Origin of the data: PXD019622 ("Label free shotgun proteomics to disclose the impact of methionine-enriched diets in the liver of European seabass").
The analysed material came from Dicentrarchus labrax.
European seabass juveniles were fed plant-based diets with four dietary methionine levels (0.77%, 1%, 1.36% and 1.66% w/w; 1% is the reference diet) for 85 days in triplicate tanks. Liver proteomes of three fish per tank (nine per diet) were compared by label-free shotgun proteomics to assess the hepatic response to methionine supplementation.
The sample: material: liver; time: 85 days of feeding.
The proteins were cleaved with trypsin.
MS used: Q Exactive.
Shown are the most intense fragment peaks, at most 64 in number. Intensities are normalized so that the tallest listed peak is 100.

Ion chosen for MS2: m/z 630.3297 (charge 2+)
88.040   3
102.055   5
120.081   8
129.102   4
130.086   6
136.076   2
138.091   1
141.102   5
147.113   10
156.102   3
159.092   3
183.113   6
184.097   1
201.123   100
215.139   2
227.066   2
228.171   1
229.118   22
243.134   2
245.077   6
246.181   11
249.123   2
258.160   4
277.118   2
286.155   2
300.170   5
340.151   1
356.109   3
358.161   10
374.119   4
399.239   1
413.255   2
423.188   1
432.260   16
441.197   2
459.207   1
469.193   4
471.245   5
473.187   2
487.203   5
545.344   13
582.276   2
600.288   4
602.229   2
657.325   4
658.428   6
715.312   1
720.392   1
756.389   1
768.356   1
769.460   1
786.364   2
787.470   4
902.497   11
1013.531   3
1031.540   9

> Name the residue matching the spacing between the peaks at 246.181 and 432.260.
The interval measures 186.079 and matches tryptophan (W), residue mass 186.079.

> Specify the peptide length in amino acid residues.
The peptide has 10 residues.

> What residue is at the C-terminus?
K, that is, lysine.

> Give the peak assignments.
a1+ (88.040) | immonium E (102.055) | y1-H2O+ (129.102) | y1-NH3+ (130.086) | y1+ (147.113) | immonium W (159.092) | a2+ (201.123) | int(LE-CO) (215.139) | int(ED-H2O) (227.066) | y2-H2O+ (228.171) | b2+ (229.118) | int(LE) (243.134) | int(ED) (245.077) | y2+ (246.181) | int(WV-CO) (258.160) | int(WV) (286.155) | int(LW) (300.170) | b3-H2O+ (340.151) | int(EDE-H2O) (356.109) | b3+ (358.161) | int(EDE) (374.119) | int(LWV) (399.239) | int(ILW) (413.255) | y3+ (432.260) | int(DEIL) (471.245) | b4+ (473.187) | int(LEDE) (487.203) | y4+ (545.344) | b5+ (602.229) | y5+ (658.428) | b6+ (715.312) | y6-H2O+ (769.460) | y6+ (787.470) | y7+ (902.497) | y8-H2O+ (1013.531) | y8+ (1031.540)

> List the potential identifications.
DLEDEILWVK
Match confidence: 0.99

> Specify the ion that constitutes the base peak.
m/z 201.123 is due to a2+, that is, the first 2 residues (DL), charge 1+, minus CO.

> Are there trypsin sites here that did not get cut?
There are none.

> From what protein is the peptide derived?
Spectrin beta chain (sptbn2, A0A8C4DBY1), residues 1531 to 1540.